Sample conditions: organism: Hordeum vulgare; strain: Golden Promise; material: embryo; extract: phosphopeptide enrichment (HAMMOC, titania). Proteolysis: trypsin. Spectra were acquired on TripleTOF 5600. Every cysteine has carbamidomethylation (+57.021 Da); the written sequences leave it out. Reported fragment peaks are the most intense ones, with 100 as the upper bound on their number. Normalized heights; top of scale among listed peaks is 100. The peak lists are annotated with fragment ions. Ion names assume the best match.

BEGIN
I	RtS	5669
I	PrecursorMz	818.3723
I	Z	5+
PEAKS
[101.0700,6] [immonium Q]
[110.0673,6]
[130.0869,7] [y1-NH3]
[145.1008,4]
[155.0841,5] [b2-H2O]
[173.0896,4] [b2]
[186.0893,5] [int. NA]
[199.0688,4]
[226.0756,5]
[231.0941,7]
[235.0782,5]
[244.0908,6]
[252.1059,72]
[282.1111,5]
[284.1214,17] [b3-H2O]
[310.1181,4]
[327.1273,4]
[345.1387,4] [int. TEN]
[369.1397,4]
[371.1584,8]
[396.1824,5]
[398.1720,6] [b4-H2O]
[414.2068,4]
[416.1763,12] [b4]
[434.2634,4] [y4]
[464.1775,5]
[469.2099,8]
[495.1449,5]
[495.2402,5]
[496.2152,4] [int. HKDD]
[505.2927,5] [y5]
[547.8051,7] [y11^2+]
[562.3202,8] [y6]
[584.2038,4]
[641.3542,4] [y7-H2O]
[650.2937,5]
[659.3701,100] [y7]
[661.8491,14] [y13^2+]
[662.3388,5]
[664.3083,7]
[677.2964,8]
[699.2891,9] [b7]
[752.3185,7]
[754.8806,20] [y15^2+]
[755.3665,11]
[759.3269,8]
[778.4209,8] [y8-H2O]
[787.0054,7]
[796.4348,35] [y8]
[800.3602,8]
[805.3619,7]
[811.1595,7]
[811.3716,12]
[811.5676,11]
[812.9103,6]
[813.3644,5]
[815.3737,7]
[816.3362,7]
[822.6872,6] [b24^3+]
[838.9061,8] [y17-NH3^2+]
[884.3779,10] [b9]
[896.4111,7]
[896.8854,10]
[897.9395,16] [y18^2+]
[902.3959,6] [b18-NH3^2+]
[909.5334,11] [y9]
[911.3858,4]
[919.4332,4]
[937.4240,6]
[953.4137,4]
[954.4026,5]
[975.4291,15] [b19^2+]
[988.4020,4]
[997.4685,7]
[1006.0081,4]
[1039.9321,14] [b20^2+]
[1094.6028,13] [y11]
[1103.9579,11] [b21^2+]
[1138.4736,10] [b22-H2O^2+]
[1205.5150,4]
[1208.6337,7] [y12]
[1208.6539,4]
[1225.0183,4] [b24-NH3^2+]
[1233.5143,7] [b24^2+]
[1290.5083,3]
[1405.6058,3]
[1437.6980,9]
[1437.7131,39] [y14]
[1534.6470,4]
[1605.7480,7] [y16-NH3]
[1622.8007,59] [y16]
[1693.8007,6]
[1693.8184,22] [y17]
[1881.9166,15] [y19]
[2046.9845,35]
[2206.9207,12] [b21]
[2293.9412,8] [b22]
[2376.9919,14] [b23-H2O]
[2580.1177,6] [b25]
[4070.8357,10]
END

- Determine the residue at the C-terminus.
  K (lysine).

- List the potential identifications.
  * ATENPADNAAHKDDQGNAEEQSTANADNNGQIHPGASTVK	firm

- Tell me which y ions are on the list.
  y4, y5, y6, y7, y8, y9, y11, y12, y13, y14, y15, y16, y17, y18 and y19.

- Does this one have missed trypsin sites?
  Missed cleavages: 1; C-terminal to K12.

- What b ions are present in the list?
  b2, b4, b7, b9, b19, b20, b21, b22, b24 and b25.

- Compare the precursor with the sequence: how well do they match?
  Using the theoretical m/z of 818.3700, one obtains an error of +2.8 ppm.